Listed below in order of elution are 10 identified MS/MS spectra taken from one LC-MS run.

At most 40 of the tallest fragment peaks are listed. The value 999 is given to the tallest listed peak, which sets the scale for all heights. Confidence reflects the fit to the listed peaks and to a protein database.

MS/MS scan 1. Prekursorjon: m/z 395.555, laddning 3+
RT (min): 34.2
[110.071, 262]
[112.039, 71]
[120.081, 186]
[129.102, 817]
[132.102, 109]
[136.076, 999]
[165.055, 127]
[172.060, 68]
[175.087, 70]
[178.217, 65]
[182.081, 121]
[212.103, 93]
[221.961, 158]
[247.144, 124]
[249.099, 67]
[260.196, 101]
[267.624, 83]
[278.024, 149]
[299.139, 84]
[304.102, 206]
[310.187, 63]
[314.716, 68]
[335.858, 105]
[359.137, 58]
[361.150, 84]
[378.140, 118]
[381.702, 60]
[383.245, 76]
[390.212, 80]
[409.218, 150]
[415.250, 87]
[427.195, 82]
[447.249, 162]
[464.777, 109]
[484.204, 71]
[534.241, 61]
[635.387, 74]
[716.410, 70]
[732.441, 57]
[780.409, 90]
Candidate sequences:
1. KYPNM[Oxidation]FKKI | 90%
Molecular formula: C56H89N13O13S
Organism: Homo sapiens
Identified fragments:
- imm. F, 120.081
- y1, 132.102
- imm. Y, 136.076
- y2, 260.196
- int. PNM[Oxidation], 359.137
- y6-NH3 2+, 390.212
- y7-CH4SO 2+, 415.250
- y7 2+, 447.249
- y6-CH4SO, 732.441

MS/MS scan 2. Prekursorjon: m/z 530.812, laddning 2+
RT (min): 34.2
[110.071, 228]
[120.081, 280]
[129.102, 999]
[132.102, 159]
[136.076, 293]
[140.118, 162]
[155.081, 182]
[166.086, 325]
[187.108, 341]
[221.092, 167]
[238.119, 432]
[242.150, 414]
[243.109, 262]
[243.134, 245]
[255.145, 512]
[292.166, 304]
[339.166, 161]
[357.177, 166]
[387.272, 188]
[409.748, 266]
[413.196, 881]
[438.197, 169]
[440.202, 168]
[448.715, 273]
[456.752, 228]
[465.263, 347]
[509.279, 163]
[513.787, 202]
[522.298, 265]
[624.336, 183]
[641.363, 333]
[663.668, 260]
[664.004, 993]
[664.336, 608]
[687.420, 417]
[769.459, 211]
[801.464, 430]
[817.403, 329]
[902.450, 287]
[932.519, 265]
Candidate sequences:
1. KYKPAVNQI | 99%
Molecular formula: C49H81N13O13
Organism: Homo sapiens
Identified fragments:
- y1, 132.102
- imm. Y, 136.076
- y2-H2O, 242.150
- y2-NH3, 243.134
- b2, 292.166
- y3-NH3, 357.177
- b8-NH3 2+, 456.752
- b8 2+, 465.263
- precursor-NH3 2+, 522.298
- y6-NH3, 624.336
- y6, 641.363
- b6, 687.420
- y7, 769.459
- b7, 801.464
- y8, 932.519

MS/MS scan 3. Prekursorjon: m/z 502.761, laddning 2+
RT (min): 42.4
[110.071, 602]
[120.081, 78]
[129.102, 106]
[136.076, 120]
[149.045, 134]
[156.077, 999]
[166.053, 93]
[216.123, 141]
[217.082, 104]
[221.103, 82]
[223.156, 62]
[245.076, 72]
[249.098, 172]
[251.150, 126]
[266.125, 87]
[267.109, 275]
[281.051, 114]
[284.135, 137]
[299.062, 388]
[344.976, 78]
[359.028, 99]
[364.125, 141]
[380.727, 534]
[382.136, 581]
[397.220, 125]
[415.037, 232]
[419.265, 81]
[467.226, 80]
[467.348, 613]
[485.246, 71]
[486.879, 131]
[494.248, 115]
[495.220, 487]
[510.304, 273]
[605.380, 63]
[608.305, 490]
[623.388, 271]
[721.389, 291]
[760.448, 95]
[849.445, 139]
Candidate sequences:
1. DEHLLIQH | 99%
Molecular formula: C44H69N13O14
Organism: Homo sapiens
Identified fragments:
- imm. H, 110.071
- y1, 156.077
- a2, 217.082
- int. HL-CO, 223.156
- b2, 245.076
- int. HL, 251.150
- y2-H2O, 266.125
- y2-NH3, 267.109
- y2, 284.135
- b3-H2O, 364.125
- y6 2+, 380.727
- b3, 382.136
- y3, 397.220
- a4, 467.226
- precursor-NH3 2+, 494.248
- b4, 495.220
- y4, 510.304
- b5, 608.305
- y5, 623.388
- b6, 721.389
- y6, 760.448
- b7, 849.445

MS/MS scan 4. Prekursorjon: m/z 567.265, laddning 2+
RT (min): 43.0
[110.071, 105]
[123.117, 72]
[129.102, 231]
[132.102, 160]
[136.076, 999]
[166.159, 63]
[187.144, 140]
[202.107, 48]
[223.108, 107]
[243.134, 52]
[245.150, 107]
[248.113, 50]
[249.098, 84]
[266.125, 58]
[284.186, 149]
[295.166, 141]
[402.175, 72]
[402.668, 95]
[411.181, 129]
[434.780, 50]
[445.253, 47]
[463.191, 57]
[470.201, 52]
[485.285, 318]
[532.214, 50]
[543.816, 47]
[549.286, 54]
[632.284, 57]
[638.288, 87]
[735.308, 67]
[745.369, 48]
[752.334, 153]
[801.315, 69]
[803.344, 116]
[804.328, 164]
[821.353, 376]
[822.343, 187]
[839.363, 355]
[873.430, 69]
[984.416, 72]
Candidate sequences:
1. QHVDTGNSYL | 99%
Molecular formula: C48H72N14O18
Organism: Homo sapiens
Identified fragments:
- imm. H, 110.071
- y1, 132.102
- imm. Y, 136.076
- b2-H2O, 248.113
- b2-NH3, 249.098
- b2, 266.125
- y2, 295.166
- b8-H2O 2+, 411.181
- b4-NH3, 463.191
- b6, 638.288
- b7-NH3, 735.308
- b7, 752.334
- b8-H2O, 821.353
- b8-NH3, 822.343
- b8, 839.363
- b9-H2O, 984.416

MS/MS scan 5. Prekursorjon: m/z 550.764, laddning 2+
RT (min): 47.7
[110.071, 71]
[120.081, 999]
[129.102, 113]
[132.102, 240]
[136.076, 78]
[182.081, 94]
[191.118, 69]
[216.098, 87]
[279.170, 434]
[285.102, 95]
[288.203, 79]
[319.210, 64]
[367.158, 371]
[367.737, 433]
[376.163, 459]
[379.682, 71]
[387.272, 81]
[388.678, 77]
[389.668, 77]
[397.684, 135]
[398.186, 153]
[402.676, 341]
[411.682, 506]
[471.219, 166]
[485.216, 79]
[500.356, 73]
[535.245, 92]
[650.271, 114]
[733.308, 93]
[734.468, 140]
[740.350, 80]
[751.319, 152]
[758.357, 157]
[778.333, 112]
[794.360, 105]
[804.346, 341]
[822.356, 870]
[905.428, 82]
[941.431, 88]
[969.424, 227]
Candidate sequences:
1. M[Oxidation]HLHDTAFI | 99%
Molecular formula: C49H73N13O14S
Organism: Homo sapiens
Identified fragments:
- imm. H, 110.071
- imm. F, 120.081
- y1, 132.102
- y2, 279.170
- b2, 285.102
- b6-H2O 2+, 367.158
- b6 2+, 376.163
- b3, 398.186
- b7-H2O 2+, 402.676
- b7 2+, 411.682
- b8 2+, 485.216
- b4, 535.245
- b5, 650.271
- b6-H2O, 733.308
- b6, 751.319
- b7-CH4SO, 758.357
- a7, 794.360
- b7-H2O, 804.346
- b7, 822.356
- b8-CH4SO, 905.428
- a8, 941.431
- b8, 969.424

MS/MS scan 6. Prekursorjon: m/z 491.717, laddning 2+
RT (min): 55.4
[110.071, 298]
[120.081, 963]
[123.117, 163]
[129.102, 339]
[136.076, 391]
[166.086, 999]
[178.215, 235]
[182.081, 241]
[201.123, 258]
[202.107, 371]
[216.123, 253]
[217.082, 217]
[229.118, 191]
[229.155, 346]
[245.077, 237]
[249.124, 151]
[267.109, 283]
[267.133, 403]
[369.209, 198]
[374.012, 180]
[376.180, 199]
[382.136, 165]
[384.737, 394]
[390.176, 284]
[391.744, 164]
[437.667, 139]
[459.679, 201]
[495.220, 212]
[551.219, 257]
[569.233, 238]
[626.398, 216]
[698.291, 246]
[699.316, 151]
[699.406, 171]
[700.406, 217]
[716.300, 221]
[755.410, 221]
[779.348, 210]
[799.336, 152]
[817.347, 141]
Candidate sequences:
1. EHSQSFTF | 98%
Molecular formula: C44H59N11O15
Organism: Homo sapiens
Identified fragments:
- imm. H, 110.071
- imm. F, 120.081
- y1, 166.086
- y2-H2O, 249.124
- b2, 267.109
- y2, 267.133
- b5-H2O, 551.219
- b5, 569.233
- b6-H2O, 698.291
- b6, 716.300
- b7-H2O, 799.336
- b7, 817.347

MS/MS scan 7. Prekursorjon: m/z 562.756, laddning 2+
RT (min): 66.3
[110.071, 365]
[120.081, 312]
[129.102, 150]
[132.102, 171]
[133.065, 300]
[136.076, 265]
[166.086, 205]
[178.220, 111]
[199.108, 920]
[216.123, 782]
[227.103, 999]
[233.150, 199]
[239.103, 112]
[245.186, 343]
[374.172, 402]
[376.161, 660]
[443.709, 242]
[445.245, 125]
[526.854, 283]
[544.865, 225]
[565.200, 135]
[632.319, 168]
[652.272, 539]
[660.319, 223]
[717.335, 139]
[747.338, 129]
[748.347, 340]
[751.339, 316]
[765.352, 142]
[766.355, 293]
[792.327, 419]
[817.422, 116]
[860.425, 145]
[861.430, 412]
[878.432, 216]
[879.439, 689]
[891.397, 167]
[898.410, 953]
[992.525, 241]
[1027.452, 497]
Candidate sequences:
1. PEFVFEHGY | 99%
Molecular formula: C55H69N11O15
Organism: Homo sapiens
Identified fragments:
- imm. H, 110.071
- imm. F, 120.081
- imm. Y, 136.076
- a2, 199.108
- b2, 227.103
- y2, 239.103
- b3, 374.172
- y3, 376.161
- b7 2+, 443.709
- y5, 652.272
- y6, 751.339
- y7, 898.410
- y8, 1027.452

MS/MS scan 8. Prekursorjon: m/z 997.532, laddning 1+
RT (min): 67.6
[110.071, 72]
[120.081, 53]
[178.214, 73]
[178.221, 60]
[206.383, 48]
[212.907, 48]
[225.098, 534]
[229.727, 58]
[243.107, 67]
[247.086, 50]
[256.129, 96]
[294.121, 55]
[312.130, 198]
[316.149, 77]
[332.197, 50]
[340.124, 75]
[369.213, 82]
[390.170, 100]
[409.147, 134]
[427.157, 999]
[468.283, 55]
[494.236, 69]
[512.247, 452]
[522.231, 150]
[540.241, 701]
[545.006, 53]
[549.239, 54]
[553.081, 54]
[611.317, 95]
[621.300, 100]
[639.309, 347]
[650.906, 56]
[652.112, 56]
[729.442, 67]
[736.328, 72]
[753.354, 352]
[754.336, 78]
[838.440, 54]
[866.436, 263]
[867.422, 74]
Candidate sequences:
1. SHSDIVNLI | 99%
Molecular formula: C43H72N12O15
Organism: Homo sapiens
Identified fragments:
- imm. H, 110.071
- b2, 225.098
- b3, 312.130
- int. SDI, 316.149
- int. HSD, 340.124
- b4-H2O, 409.147
- b4, 427.157
- a5, 512.247
- b5-H2O, 522.231
- b5, 540.241
- a6, 611.317
- b6-H2O, 621.300
- b6, 639.309
- b7-NH3, 736.328
- b7, 753.354
- a8, 838.440
- b8, 866.436

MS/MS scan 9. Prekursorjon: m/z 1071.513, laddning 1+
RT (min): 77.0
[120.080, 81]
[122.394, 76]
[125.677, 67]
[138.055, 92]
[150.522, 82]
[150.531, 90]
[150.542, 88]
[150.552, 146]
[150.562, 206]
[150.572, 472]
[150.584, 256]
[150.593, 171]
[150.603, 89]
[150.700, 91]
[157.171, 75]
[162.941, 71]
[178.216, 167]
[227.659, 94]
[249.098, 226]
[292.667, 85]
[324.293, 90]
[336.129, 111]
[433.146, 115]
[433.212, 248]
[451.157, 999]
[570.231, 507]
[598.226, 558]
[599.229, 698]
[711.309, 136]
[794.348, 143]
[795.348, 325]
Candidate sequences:
1. [Gln->pyro-Glu]-QHSDFLTQI | 99%
Molecular formula: C48H70N12O16
Organism: Homo sapiens
Identified fragments:
- imm. F, 120.080
- b2, 249.098
- b3, 336.129
- b4-H2O, 433.146
- b4, 451.157
- a5, 570.231
- b5, 598.226
- b6, 711.309
- b7-H2O, 794.348

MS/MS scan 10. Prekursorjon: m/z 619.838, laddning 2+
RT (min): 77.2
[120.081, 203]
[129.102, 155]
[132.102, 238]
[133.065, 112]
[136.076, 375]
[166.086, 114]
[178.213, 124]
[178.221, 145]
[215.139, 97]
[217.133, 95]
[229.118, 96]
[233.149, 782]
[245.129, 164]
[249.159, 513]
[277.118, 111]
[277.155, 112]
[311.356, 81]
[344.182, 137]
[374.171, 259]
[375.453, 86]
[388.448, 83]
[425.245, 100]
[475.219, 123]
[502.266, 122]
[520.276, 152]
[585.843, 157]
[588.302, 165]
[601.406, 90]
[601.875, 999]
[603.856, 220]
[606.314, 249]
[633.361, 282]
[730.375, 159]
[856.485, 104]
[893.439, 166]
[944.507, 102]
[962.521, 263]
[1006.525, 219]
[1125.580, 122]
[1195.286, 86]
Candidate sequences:
1. IYKDLPFETL | 99%
Molecular formula: C60H91N11O17
Organism: Homo sapiens
Identified fragments:
- imm. F, 120.081
- y1, 132.102
- imm. Y, 136.076
- y2-H2O, 215.139
- int. PF-CO, 217.133
- int. DL, 229.118
- y2, 233.149
- int. PF, 245.129
- a2, 249.159
- int. FE, 277.118
- b2, 277.155
- y3-H2O, 344.182
- int. PFE, 374.171
- int. PFET, 475.219
- b4-H2O, 502.266
- b4, 520.276
- y5-H2O, 588.302
- y5, 606.314
- b5, 633.361
- y8-H2O, 944.507
- y8, 962.521
- b8, 1006.525
- y9, 1125.580

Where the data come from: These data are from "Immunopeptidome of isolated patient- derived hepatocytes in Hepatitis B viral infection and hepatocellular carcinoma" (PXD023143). The origin of the sample is Homo sapiens. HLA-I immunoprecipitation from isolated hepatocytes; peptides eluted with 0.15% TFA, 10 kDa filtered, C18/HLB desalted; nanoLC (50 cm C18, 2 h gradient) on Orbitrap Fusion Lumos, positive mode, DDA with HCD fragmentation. Sample details: extract: HLA-I bound peptides (immunoprecipitation). A protease was not used on the sample before the peptides were measured. How were the spectra acquired? On Orbitrap Fusion Lumos, using HCD.